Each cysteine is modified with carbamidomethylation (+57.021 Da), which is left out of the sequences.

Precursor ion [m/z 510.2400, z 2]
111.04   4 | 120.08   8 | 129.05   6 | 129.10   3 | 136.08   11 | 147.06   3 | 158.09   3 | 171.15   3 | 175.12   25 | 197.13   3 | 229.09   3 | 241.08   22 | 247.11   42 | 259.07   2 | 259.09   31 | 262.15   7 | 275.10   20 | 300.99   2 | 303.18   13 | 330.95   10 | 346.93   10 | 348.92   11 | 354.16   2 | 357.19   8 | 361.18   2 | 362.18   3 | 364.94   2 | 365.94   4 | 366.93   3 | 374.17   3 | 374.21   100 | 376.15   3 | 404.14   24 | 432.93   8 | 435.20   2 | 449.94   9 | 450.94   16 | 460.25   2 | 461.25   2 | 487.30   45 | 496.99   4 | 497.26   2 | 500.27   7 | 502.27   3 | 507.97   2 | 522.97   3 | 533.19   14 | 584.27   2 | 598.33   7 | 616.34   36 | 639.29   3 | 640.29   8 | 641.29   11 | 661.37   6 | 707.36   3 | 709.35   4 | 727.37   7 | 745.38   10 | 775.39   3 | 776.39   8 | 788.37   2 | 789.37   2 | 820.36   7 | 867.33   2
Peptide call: (pyro)-QYEEIAQR, 99%
PTMs: cyclisation to pyroglutamate on the N-terminus; Elemental formula: C44H66N12O16; Error: -6.4 ppm; Share of listed intensity explained: 66%; Backbone bonds with an ion: 6 of 7; Observed mass: 1018.465 Da
Ions assigned:
* 136.08 = Y immonium
* 158.09 = y1-NH3
* 175.12 = y1
* 241.08 = internal EE-H2O
* 247.11 = a2
* 259.09 = internal EE
* 275.10 = b2
* 303.18 = y2
* 357.19 = y3-NH3
* 374.21 = y3
* 376.15 = a3
* 404.14 = b3
* 487.30 = y4
* 533.19 = b4
* 598.33 = y5-H2O
* 616.34 = y5
* 727.37 = y6-H2O
* 745.38 = y6

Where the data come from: Taxon: Homo sapiens. Peptide fragmentation: HCD.